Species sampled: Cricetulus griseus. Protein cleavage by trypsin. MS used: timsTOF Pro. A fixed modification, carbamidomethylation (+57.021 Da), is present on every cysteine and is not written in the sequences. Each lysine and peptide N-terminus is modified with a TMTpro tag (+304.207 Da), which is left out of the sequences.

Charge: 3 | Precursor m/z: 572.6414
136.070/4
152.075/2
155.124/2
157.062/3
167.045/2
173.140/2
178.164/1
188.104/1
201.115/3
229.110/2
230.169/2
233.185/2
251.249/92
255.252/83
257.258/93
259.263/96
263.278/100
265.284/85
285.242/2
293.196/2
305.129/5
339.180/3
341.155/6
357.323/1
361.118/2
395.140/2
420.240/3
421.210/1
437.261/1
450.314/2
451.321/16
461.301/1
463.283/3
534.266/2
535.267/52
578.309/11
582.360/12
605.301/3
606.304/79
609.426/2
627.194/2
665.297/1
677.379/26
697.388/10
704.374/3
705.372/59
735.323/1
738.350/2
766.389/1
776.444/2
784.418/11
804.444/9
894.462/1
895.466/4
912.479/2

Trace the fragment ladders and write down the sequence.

The precursor sits at m/z 572.6414 with charge 3+, so the neutral mass is 1714.902 Da.

With water plus a proton (19.018) as the starting point, the y ladder from the C-terminus reads:
y1 451.321: +432.303 = K(+304.21)
y2 582.360: +131.039 = M
y3 697.388: +115.028 = D
y4 784.418: +87.030 = S
y5 912.479: +128.061 = Q
How far from the last y ion to MH+? 803.43 = an unassigned stretch

b ladder (N-terminus first), start = proton (1.007):
b1 420.240: +419.233 = D with the terminal +304.21
b2 535.267: +115.027 = D
b3 606.304: +71.037 = A
b4 705.372: +99.068 = V
b5 804.444: +99.072 = V

We match the spectrum to DDAVVQSDMK, calculated mass 1714.906 Da.

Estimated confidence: 0.99
Ion assignments: b1 (420.240) | y1 (451.321) | b2 (535.267) | a3 (578.309) | y2 (582.360) | b3 (606.304) | a4 (677.379) | y3 (697.388) | b4 (705.372) | a5 (776.444) | y4 (784.418) | b5 (804.444) | y5-H2O (894.462) | y5 (912.479)